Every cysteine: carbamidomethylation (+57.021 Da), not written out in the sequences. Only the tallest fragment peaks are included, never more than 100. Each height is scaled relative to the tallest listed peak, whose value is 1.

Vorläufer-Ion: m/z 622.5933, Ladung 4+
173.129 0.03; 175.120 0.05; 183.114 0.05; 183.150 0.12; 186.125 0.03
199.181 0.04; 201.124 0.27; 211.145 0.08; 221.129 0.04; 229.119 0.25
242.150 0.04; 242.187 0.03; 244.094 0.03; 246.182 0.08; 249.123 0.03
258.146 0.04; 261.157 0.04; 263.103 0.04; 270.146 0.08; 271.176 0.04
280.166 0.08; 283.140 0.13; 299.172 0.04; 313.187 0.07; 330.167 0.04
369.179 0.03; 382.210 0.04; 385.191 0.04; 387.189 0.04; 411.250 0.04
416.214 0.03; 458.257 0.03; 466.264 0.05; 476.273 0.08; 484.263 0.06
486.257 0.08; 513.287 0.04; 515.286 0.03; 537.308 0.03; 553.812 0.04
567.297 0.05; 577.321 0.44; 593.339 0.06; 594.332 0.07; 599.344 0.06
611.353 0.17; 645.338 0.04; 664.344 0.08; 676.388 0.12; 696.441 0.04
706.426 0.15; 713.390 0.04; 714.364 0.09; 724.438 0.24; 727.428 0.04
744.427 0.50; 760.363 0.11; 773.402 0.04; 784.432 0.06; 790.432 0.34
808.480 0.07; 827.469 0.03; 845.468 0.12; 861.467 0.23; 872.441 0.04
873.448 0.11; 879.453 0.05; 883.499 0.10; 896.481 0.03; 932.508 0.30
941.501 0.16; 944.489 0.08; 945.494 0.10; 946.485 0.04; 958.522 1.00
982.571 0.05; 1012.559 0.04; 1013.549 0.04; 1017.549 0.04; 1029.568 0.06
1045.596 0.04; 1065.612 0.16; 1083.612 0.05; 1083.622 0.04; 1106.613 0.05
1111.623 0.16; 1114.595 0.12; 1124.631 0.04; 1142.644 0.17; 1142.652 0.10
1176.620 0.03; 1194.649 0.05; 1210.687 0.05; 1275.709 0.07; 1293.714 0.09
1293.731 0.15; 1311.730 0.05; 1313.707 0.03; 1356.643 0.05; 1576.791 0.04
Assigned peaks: 201.124 is a2 | 221.129 is int TF-28 | 229.119 is b2 | 242.187 is int LK | 246.182 is y2 | 249.123 is int TF | 258.146 is int TGV | 283.140 is int PAN | 330.167 is b3 | 369.179 is b4-18 | 382.210 is int PANV | 385.191 is int PGMV | 387.189 is b4 | 416.214 is int NVTT | 476.273 is y4 | 484.263 is int PGMVV | 486.257 is b5 | 515.286 is y10^2+ | 577.321 is y5 | 599.344 is b6 | 676.388 is y6 | 773.402 is y7-17 | 790.432 is y7 | 861.467 is y8 | 941.501 is y9-17 | 958.522 is y9 | 1012.559 is b10 | 1029.568 is y10 | 1083.622 is a11 | 1111.623 is b11 | 1176.620 is y11 | 1194.649 is y23^2+ | 1210.687 is b12 | 1293.731 is b13-18 | 1311.730 is b13
Rank 1: VETGVLKPGMVVTFAPANVTTEVK (confidence 0.99)
Elemental formula: C112H187N27O34S | Precursor mass error: -0.5 ppm | Explained intensity: 47% | Protein: Elongation factor 1-alpha (eef1a, Q92005) | Observed mass: 2486.344 Da | Residues the ladder does not order: K7-M10, T21-E22, V23-K24

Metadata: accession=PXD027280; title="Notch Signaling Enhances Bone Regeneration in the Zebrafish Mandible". The sample under study is from Danio rerio. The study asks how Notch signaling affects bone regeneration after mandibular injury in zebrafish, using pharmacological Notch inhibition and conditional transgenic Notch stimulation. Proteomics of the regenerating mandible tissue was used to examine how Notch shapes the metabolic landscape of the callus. Sample conditions: material: regenerating mandible tissue. Digest: trypsin. Tandem mass spectra were obtained on Q Exactive HF. The software merged each recognised isotope cluster into one peak at charge 1.